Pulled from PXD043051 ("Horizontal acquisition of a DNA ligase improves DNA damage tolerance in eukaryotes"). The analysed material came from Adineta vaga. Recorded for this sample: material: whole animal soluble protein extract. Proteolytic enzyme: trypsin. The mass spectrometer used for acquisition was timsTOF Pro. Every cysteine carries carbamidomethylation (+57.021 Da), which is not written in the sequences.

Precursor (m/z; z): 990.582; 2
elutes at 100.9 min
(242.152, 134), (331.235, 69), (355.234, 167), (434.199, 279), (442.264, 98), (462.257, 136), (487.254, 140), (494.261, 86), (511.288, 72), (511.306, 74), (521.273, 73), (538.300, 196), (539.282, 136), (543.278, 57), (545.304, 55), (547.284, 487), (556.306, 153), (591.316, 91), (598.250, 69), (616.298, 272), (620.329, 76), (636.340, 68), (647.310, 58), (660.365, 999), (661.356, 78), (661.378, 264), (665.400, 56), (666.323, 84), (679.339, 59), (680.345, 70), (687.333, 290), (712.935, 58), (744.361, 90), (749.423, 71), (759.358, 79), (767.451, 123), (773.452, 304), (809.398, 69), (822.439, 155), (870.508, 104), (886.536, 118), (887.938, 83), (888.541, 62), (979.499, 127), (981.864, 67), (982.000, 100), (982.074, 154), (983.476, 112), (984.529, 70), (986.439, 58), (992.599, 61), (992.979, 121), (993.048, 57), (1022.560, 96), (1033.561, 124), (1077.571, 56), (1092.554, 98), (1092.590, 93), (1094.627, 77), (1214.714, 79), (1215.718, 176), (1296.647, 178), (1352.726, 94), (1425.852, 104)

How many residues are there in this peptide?
A total of 18 residues.

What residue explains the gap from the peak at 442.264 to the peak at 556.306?
Difference 114.042, in line with asparagine (N) (residue mass 114.043).

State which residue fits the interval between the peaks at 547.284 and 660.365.
Delta = 113.081; match: leucine or isoleucine (L/I) (residue mass 113.084).

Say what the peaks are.
434.199 [y4]; 547.284 [y5 +L]; 660.365 [y6 +I]; 773.452 [y7 +I]; 886.536 [y8 +L]; 1214.714 [y11 +SQL]; 712.935 [y13++ +PL]; 242.152 [b2 +IQ]; 355.234 [b3 +I]; 442.264 [b4 +S]; 556.306 [b5 +N]; 1094.627 [b10]; 538.300 [b5-H2O]; 539.282 [b5-NH3]; 636.340 [b6-NH3]; 749.423 [b7-NH3]; 982.074 [prec-NH3++]

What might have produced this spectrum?
1) IQISNPLSQLLIILSDGR - 99%